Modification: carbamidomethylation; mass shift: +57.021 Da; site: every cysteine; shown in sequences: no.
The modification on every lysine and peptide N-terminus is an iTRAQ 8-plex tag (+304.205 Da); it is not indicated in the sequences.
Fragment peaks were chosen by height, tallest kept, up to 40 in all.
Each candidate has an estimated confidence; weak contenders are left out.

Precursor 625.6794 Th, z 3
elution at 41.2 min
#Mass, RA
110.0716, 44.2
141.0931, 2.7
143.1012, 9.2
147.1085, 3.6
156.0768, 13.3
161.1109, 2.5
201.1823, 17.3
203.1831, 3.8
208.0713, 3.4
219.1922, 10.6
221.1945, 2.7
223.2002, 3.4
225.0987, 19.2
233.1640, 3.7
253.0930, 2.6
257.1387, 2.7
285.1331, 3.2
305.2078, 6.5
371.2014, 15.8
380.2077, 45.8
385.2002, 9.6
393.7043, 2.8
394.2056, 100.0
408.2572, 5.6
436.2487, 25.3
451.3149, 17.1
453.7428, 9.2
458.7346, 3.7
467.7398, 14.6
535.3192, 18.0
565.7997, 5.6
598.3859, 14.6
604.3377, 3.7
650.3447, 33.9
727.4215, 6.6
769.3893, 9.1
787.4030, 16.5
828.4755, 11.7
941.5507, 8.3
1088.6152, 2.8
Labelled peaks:
451.3149,y1 +K
598.3859,y2 +F
727.4215,y3 +E
828.4755,y4 +T
941.5507,y5 +I
1088.6152,y6 +F
436.2487,b1 +M
535.3192,b2 +V
650.3447,b3 +N(deam)
787.4030,b4 +H
394.2056,b4^2
467.7398,b5^2 +F
604.3377,y7-H2O^2
769.3893,b4-H2O
385.2002,b4-H2O^2
458.7346,b5-H2O^2
565.7997,b7-H2O^2
408.2572,a1
225.0987,internal-N(deam)H-CO
253.0930,internal-N(deam)H
257.1387,internal-HF-CO
285.1331,internal-HF
110.0716,immonium H
Call: MVN(deam)HFITEFK
Estimated confidence: confident
Modified residues: deamidation on N3 | Bond coverage: 9 of 9 | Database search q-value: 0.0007 | Observed mass: 1874.016 Da

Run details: Organism(s): Ctenopharyngodon idella. Protease: trypsin. Analysis was carried out on Q Exactive.